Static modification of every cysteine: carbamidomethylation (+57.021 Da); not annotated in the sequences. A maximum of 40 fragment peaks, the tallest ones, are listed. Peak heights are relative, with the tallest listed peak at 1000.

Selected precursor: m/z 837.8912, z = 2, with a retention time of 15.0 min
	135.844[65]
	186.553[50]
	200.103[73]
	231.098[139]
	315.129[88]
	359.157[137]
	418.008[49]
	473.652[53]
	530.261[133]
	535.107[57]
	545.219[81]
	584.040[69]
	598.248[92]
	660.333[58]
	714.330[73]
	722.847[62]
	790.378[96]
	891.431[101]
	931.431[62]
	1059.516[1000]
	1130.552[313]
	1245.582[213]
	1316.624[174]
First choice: TEQADAPATSGDNNRK
Confidence: fairly high, 90%
Could also be: none close
Monoisotopic mass: 1673.7605 Da
Explained intensity: 86%
Bonds covered: 7 of 15
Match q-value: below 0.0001
Peaks accounted for: QA internal = 200.10, b2 = 231.10, QAD internal = 315.13, b3 = 359.16, y10²⁺ = 530.26, b5 = 545.22, b6-H2O = 598.25, y14-NH3²⁺ = 714.33, y14²⁺ = 722.85, y7 = 790.38, y8 = 891.43, y10 = 1059.52, y11 = 1130.55, y12 = 1245.58, y13 = 1316.62

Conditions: Protein digestion was performed with trypsin. Instrument: Orbitrap Exploris 480; fragmentation: HCD.